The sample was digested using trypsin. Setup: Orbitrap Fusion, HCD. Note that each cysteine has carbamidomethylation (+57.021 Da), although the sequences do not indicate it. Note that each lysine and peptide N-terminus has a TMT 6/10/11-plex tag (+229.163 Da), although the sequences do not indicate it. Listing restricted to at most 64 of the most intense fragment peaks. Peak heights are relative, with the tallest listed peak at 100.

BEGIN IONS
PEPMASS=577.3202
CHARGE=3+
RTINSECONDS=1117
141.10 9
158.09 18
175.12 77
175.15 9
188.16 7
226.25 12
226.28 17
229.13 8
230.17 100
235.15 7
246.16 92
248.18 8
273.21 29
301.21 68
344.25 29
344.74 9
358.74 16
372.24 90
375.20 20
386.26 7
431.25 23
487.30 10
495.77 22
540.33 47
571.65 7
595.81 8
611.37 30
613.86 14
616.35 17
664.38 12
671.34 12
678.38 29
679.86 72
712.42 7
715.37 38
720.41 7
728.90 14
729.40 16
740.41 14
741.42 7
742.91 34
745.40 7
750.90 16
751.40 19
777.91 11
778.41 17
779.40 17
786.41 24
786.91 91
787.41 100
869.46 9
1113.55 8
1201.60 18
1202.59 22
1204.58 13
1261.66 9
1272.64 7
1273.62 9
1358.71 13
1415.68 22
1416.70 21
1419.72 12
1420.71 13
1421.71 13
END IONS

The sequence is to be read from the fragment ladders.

At charge 3+, a precursor m/z of 577.3202 gives a neutral mass of 1728.939 Da.

Series: y; read from: C-terminus; start: water plus a proton (19.018):
y1 175.12: +156.10 = R
y2 246.16: +71.04 = A
y3 375.20: +129.04 = E
y 1261.66: +886.46 = a gap that this step does not resolve
y 1358.71: +97.05 = P
Last y ion to whole peptide (MH+): 371.24 = maybe A + A, after taking off the terminal +229.16

Here is the b series, read from the N-terminus and starting from a proton (1.007):
b1 301.21: +300.20 = A with the terminal +229.16
b2 372.24: +71.03 = A
b4 540.33: +168.09 = a gap, perhaps A + P
b5 611.37: +71.04 = A
b6 740.41: +129.04 = E
b7 869.46: +129.05 = E

Joining the ladders at b 540.33 and y 1261.66: 71.04 = A
Joining the ladders at b 869.46 and y 375.20: 486.29 = a gap, perhaps E + K(+229.16)

That gives AAPAAEE(486.29 Da)EAR; these steps do not settle the rest.

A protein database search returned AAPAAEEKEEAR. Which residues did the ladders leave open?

- K[+229.1629]E: calculated 486.300, observed 486.29
Whole peptide: calculated 1728.941 Da, measured 1728.939.

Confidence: secure
Peak labels: y1 at 175.12, y2 at 246.16, y3 at 375.20, y5^2+ at 431.25, y6^2+ at 495.77, y8^2+ at 595.81, y9 at 1261.66, y10 at 1358.71, y10^2+ at 679.86, y11^2+ at 715.37, b1 at 301.21, b2 at 372.24, b4 at 540.33, b5 at 611.37, b6 at 740.41, b7 at 869.46, b8^2+ at 613.86, b9^2+ at 678.38, b10^2+ at 742.91, y1-17 at 158.09, y2-17 at 229.13, y10-17^2+ at 671.34, a1 at 273.21, a2 at 344.25, a6 at 712.42, EK internal at 487.30, EEK internal at 616.35, whole tag at 230.17